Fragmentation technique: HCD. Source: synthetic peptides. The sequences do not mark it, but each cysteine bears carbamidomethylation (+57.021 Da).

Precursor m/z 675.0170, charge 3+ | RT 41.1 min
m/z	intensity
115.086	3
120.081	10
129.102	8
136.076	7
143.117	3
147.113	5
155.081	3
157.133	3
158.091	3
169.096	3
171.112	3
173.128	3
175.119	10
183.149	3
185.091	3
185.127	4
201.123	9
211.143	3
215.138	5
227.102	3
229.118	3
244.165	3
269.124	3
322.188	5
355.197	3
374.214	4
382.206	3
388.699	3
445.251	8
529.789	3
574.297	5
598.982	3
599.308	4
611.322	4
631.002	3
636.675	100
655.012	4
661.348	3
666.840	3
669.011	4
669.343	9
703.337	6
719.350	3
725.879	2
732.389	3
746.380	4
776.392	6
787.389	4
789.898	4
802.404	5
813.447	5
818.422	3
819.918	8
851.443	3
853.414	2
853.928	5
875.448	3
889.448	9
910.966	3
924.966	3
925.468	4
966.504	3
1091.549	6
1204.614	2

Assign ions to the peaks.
{"120.081": "immonium F", "158.091": "y1-NH3", "175.119": "y1", "201.123": "a2", "229.118": "b2", "374.214": "y4", "445.251": "y5", "574.297": "y6", "598.982": "y16^3", "611.322": "b10^2", "636.675": "y17^3", "669.011": "precursor-H2O^3", "669.343": "precursor-NH3^3", "703.337": "y7", "746.380": "y14^2", "789.898": "b13^2", "802.404": "y8", "819.918": "y15^2", "853.928": "b15^2", "889.448": "b16^2", "924.966": "b17^2", "925.468": "b17^2 M+1", "1204.614": "b10-NH3"}

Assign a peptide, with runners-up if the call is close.
* DLRFLSRGFEVEEAGAAR (confidence 99%)